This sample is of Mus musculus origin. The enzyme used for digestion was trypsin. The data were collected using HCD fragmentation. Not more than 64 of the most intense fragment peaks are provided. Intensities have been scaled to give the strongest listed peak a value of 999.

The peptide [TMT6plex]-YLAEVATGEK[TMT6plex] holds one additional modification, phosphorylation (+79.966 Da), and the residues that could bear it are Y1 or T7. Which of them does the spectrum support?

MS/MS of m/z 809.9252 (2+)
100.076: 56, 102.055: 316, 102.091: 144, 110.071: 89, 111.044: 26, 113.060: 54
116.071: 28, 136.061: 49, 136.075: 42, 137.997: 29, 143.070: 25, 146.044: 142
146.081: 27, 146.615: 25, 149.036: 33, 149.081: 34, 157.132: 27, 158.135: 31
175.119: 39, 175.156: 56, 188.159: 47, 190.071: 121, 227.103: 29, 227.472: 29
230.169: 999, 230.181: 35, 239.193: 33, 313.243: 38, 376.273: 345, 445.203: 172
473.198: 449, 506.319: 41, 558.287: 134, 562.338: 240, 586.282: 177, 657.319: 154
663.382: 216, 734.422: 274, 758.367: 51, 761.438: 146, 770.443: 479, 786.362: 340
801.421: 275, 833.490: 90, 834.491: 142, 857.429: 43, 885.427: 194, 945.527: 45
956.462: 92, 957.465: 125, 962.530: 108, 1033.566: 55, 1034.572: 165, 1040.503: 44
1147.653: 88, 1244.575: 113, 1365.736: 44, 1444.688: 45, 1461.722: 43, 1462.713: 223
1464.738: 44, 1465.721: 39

ion(s): b1 at 473.198, y5 at 734.422 and b4 at 786.362 | fits: Y1 | does not fit: T7. The position is Y1, as in [TMT6plex]-Y[Phospho]LAEVATGEK[TMT6plex].

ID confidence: high, 99%
Explained peaks:
230.169 → cleaved tag
473.198 → b1
376.273 → y1
786.362 → b4
102.055 → imm(E)
801.421 → prec-NH3^2+
734.422 → y5
562.338 → y3
663.382 → y4
885.427 → b5
586.282 → b2
445.203 → a1
657.319 → b3
558.287 → a2
962.530 → y7
956.462 → b6
833.490 → y6
1033.566 → y8
758.367 → a4
857.429 → a5
136.075 → imm(Y)